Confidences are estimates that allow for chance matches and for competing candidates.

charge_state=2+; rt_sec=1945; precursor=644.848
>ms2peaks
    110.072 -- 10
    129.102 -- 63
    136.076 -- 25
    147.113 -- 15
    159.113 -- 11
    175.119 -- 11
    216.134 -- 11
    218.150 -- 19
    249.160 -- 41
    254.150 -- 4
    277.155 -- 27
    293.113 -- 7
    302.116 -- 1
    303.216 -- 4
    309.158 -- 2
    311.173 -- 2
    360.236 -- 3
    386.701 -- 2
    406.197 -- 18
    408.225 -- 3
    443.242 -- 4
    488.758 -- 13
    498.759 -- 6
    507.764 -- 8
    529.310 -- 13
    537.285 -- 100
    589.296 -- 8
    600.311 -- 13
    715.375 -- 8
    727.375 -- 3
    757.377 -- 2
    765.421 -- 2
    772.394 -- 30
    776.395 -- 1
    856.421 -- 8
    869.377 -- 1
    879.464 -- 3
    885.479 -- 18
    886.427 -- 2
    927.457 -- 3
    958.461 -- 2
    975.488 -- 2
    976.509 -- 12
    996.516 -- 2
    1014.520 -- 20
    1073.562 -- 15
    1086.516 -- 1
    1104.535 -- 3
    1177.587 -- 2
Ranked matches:
#1 SKPPNVTAFEAK, probability 0.99
Mods: none
Matched peaks: y1-H2O at 129.102, y1 at 147.113, b2 at 216.134, y2 at 218.150, int. PPN at 309.158, int. PNV at 311.173, int. PPNV at 408.225, y9 2+ at 488.758, y10 2+ at 537.285, y7 at 765.421, y8 at 879.464, y9 at 976.509, y10 at 1073.562
Probable second peptide in the scan: LYELGGEPERK (2+), giving b2 at 277.155, y2 at 303.216, b3 at 406.197, y4 at 529.310, y6 at 715.375, y7 at 772.394, y8 at 885.479, y9 at 1014.520, y10 at 1177.587

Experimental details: Taxonomy: Mus musculus. Experimental condition: material: nuclear extract; extract: GFP-trap immunoprecipitate. Digestion protease: trypsin. MS2 spectra: HCD, acquired on Q Exactive HF-X.